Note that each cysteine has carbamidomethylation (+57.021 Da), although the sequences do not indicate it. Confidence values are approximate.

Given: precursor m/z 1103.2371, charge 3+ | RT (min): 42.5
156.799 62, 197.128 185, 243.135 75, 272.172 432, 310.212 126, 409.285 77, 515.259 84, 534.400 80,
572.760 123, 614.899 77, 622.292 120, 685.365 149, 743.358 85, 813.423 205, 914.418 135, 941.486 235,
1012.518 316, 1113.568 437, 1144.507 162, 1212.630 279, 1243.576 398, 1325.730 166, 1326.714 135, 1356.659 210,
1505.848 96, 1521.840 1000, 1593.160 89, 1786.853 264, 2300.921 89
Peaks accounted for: 272.17 -> y2, 515.26 -> y4, 685.37 -> y6, 813.42 -> y7, 941.49 -> y8, 1012.52 -> y9, 1113.57 -> y10, 1212.63 -> y11, 1325.73 -> y12, 1521.84 -> y14, 243.14 -> b2, 914.42 -> b8, 1144.51 -> b10, 572.76 -> b10++, 1243.58 -> b11, 622.29 -> b11++, 1356.66 -> b12, 743.36 -> b13++, 1786.85 -> b16, 197.13 -> PV internal, 310.21 -> LPV internal
Peptide candidates:
  IERDVEGDTEVIETSLPVLVTAQQGLNEPR [99%]
Error: -1.5 ppm
Intensity explained: 88%
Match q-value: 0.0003
Order not shown by the fragments: I1-E2, R3-D8, T9-E10, T14-L16, P17-V18, G25-L26, N27-E28, P29-R30

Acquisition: Protein digestion was performed with trypsin. The instrument was Q Exactive HF, and the fragmentation method was HCD.